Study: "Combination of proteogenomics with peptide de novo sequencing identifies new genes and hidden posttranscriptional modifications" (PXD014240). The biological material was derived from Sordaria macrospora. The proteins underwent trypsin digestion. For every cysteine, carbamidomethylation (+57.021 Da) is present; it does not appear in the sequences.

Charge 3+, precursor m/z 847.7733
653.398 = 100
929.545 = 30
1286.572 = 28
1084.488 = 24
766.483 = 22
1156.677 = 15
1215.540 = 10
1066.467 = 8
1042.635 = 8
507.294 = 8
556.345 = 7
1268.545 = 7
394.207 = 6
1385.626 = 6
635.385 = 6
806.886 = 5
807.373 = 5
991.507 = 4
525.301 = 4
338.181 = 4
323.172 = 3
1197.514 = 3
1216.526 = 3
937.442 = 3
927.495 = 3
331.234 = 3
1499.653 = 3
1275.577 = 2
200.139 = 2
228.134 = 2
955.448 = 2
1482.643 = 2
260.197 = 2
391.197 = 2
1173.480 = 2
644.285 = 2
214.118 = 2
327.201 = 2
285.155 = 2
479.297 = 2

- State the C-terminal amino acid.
  It is lysine (K).

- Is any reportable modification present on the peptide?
  None.

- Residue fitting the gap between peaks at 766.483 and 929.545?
  Delta = 163.062; match: tyrosine (Y) (residue mass 163.063).

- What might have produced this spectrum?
  LSHPSSSTGTEMAVNLYLPPQALK, probability 99%

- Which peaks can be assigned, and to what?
  internal NL-CO = 200.139, internal VN = 214.118, internal NL = 228.134, y2 = 260.197, internal AVN = 285.155, internal PPQ = 323.172, y6^2 = 327.201, y3 = 331.234, b3 = 338.181, internal NLY = 391.197, internal PPQA = 394.207, internal PPQAL = 507.294, y5 = 556.345, y6 = 653.398, y7 = 766.483, b16^2 = 806.886, y8 = 929.545, b10-H2O = 937.442, b10 = 955.448, y9 = 1042.635, b11-H2O = 1066.467, b11 = 1084.488, y10 = 1156.677, b12-H2O = 1197.514, b12 = 1215.540, b13-H2O = 1268.545, b13 = 1286.572, b14 = 1385.626, b15-NH3 = 1482.643

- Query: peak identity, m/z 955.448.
  The peak at m/z 955.448 belongs to b10, i.e. the first 10 residues (LSHPSSSTGT), charge 1+.

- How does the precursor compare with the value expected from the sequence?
  We calculate m/z 847.7721, so the error is +1.4 ppm.

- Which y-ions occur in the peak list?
  y2, y3, y5, y6, y7, y8, y9 and y10.